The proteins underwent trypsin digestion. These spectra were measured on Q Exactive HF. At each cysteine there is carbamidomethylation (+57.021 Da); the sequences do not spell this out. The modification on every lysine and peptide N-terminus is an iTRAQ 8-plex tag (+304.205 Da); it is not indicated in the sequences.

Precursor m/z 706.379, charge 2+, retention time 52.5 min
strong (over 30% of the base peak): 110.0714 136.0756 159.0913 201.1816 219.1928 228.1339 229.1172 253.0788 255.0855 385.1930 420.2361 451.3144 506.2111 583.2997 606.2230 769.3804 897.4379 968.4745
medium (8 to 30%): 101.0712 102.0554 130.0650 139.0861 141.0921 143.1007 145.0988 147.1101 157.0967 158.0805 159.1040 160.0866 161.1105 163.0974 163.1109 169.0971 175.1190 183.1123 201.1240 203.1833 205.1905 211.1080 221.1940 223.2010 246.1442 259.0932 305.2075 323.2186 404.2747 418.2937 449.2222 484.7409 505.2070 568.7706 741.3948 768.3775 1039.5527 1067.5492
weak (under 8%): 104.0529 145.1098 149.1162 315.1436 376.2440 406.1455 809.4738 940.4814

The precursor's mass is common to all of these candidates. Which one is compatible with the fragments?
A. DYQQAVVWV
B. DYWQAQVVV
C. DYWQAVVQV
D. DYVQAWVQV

C (DYWQAVVQV).

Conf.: 99%
Fragment ions: y2-H2O = 228.1339; b5 = 968.4745; b2 = 583.2997; b1 = 420.2361; y2-NH3 = 229.1172; b4 = 897.4379; immonium W = 159.0913; immonium Y = 136.0756; b3 = 769.3804; b6 = 1067.5492; immonium Q = 101.0712; y2 = 246.1442; a6 = 1039.5527; a5 = 940.4814